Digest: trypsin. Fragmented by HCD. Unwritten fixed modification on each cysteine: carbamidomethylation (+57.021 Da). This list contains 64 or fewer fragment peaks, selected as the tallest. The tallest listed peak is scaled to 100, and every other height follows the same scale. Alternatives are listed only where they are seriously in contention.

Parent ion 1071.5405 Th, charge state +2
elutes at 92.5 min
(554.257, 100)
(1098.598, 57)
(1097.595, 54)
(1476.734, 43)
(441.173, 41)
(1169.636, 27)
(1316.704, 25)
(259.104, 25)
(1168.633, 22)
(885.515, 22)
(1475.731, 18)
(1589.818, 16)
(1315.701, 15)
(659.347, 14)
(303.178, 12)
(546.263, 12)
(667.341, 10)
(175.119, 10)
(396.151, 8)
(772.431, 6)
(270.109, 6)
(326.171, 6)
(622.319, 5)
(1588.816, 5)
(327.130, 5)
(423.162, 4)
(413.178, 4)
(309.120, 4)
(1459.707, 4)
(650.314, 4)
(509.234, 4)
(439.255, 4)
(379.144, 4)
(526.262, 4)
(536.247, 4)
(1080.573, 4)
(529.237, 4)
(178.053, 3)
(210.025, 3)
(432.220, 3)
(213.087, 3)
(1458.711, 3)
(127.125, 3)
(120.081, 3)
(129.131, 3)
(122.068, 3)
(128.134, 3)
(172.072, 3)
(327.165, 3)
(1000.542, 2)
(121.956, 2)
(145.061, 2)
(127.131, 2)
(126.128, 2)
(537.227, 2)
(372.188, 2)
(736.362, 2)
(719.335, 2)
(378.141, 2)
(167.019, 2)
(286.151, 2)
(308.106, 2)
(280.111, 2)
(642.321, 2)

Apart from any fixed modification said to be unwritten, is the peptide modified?
Yes. Present: cyclisation to pyroglutamate on the N-terminus.

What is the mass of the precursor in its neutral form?
2141.066 Da, obtained as 2 × (m/z − 1.00728).

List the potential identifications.
[Gln->pyro-Glu]-QASGNLLCFAPDLIINEQR
Confidence in the match: very high, 99%

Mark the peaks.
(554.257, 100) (b6)
(1098.598, 57) (y9+i)
(1097.595, 54) (y9)
(1476.734, 43) (?)
(441.173, 41) (b5)
(1169.636, 27) (y10+i)
(1316.704, 25) (?)
(259.104, 25) (int. SGN)
(1168.633, 22) (y10)
(885.515, 22) (y7)
(1475.731, 18) (y12)
(1589.818, 16) (?)
(1315.701, 15) (y11)
(659.347, 14) (y5)
(303.178, 12) (y2)
(546.263, 12) (y4)
(667.341, 10) (b7)
(175.119, 10) (y1)
(396.151, 8) (?)
(772.431, 6) (y6)
(270.109, 6) (b3)
(326.171, 6) (int. PDL)
(622.319, 5) (?)
(1588.816, 5) (y13)
(327.130, 5) (b4)
(423.162, 4) (b5-H2O)
(413.178, 4) (a5)
(309.120, 4) (b4-H2O)
(1459.707, 4) (y12-NH3+i)
(650.314, 4) (b7-NH3)
(509.234, 4) (?)
(439.255, 4) (int. PDLI)
(379.144, 4) (int. CFA)
(526.262, 4) (a6)
(536.247, 4) (b6-H2O)
(1080.573, 4) (y9-NH3)
(529.237, 4) (y4-NH3)
(178.053, 3) (?)
(210.025, 3) (?)
(432.220, 3) (y3)
(213.087, 3) (int. PD)
(1458.711, 3) (y12-NH3)
(127.125, 3) (?)
(120.081, 3) (immonium F)
(129.131, 3) (?)
(122.068, 3) (?)
(128.134, 3) (?)
(172.072, 3) (int. GN)
(327.165, 3) (?)
(1000.542, 2) (y8)
(121.956, 2) (?)
(145.061, 2) (int. SG)
(127.131, 2) (?)
(126.128, 2) (?)
(537.227, 2) (b6-NH3)
(372.188, 2) (int. SGNL)
(736.362, 2) (?)
(719.335, 2) (?)
(378.141, 2) (?)
(167.019, 2) (?)
(286.151, 2) (y2-NH3)
(308.106, 2) (int. CF)
(280.111, 2) (int. CF-CO)
(642.321, 2) (y5-NH3)

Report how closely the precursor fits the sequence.
+4.2 ppm, based on a calculated m/z of 1071.5360.

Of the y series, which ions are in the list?
y1, y2, y3, y4, y5, y6, y7, y8, y9, y10, y11, y12 and y13.

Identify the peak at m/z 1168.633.
Peak at m/z 1168.633, assigned y10: the last 10 residues (APDLIINEQR), charge 1+.